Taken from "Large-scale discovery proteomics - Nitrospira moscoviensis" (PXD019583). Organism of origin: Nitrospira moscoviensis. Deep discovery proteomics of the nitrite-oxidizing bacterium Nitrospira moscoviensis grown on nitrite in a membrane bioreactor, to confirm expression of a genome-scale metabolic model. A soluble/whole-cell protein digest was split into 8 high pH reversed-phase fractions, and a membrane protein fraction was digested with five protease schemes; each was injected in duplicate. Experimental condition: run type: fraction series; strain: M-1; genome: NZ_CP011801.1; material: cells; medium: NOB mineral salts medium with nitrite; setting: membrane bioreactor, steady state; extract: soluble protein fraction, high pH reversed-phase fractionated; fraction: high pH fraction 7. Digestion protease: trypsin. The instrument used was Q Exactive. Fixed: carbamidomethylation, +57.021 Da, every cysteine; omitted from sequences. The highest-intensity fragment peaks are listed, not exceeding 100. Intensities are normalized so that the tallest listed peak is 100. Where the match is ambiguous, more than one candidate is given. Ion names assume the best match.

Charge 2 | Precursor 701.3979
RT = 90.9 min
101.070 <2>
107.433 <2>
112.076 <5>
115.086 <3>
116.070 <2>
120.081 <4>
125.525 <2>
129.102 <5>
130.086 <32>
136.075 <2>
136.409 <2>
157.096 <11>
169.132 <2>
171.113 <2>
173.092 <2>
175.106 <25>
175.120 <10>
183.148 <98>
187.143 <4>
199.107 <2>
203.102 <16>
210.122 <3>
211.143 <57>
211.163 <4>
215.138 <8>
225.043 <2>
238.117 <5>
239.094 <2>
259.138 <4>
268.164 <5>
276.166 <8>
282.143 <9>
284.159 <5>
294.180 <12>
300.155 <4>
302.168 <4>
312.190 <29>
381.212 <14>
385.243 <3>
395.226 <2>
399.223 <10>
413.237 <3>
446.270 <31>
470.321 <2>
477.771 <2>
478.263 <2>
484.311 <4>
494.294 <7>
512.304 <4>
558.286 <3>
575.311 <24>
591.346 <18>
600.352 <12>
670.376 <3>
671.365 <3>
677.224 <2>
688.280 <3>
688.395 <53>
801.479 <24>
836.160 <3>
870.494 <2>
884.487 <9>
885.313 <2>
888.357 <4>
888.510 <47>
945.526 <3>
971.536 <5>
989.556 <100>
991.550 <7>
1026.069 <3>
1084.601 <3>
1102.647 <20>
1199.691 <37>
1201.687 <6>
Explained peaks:
  171.113 int(GI)
  175.106 a2
  175.120 y1
  183.148 int(PL-CO)
  187.143 int(LT-CO)
  199.107 int(TP)
  203.102 b2
  211.143 int(PL)
  215.138 int(LT)
  259.138 y2-NH3
  276.166 y2
  282.143 b3-H2O
  284.159 int(LTS-H2O)
  294.180 int(TPL-H2O)
  300.155 b3
  302.168 int(LTS)
  312.190 int(TPL)
  385.243 a4
  395.226 b4-H2O
  399.223 int(PLTS)
  413.237 b4
  446.270 y4
  512.304 int(PLTSI)
  558.286 y5-NH3
  575.311 y5
  591.346 y11-H2O 2+
  600.352 y11 2+
  671.365 y6-NH3
  688.395 y6
  801.479 y7
  870.494 y8-H2O
  888.510 y8
  989.556 y9
  1102.647 y10
  1199.691 y11
Candidate: TTPLTSILEGITR
How sure: 99%
Elemental formula: C61H108N16O21 | Share of listed intensity explained: 79% | Bonds covered: 10 of 12 | Precursor neutral mass: 1400.781 Da | Order taken from the database: G10-I11